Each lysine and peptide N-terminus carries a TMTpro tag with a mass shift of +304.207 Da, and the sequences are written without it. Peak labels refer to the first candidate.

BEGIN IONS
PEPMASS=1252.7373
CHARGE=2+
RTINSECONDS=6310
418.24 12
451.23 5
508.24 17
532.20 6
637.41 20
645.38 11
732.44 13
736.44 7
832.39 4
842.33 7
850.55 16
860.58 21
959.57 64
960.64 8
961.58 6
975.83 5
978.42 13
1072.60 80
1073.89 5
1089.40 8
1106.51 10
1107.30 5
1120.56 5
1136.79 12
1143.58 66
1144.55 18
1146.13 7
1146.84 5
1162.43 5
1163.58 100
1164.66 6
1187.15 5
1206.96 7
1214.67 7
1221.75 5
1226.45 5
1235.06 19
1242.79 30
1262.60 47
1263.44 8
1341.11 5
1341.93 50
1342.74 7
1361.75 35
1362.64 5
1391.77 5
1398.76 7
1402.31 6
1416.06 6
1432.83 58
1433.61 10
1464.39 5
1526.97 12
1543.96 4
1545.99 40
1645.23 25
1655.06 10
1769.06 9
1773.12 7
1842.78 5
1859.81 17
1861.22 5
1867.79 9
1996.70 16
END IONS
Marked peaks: 451.23 y1, 508.24 y2, 637.41 y3, 736.44 y4, 850.55 y5, 978.42 y6, 1106.51 y7, 1163.58 y8, 1262.60 y9, 1361.75 y10, 1432.83 y11, 1545.99 y12, 1645.23 y13, 1773.12 y14, 1859.81 y15, 418.24 b1, 532.20 b2, 645.38 b3, 732.44 b4, 860.58 b5, 959.57 b6, 1072.60 b7, 1143.58 b8, 1242.79 b9, 1341.93 b10, 1398.76 b11, 1526.97 b12, 1655.06 b13, 1769.06 b14, 1867.79 b15, 842.33 b5-H2O, 1214.67 a9, 960.64 b6 isotope, 1144.55 b8 isotope, 1164.66 y8 isotope, 1263.44 y9 isotope, 1342.74 b10 isotope, 1362.64 y10 isotope
Candidate: INISQVIAVVGQQNVEGK (99%)
Modifications: only the fixed ones
Error: -0.7 ppm
Explained intensity: 83%
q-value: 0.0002
Protein's organism: Mus musculus
Neutral mass: 2503.460 Da
Order not shown by the fragments: none

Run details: This sample is of Mus musculus origin. Conditions of this sample: strain: E14 embryonic stem cells, DPY30-mAID; material: cells; extract: immunoprecipitate; mixed conditions: vehicle (DMSO) 0 h and auxin 8 h; anti-RNA polymerase II and IgG control pull-downs. Proteolysis: trypsin. Acquisition: CID on Orbitrap Fusion Lumos. Fragment m/z values are accurate only to about 0.5.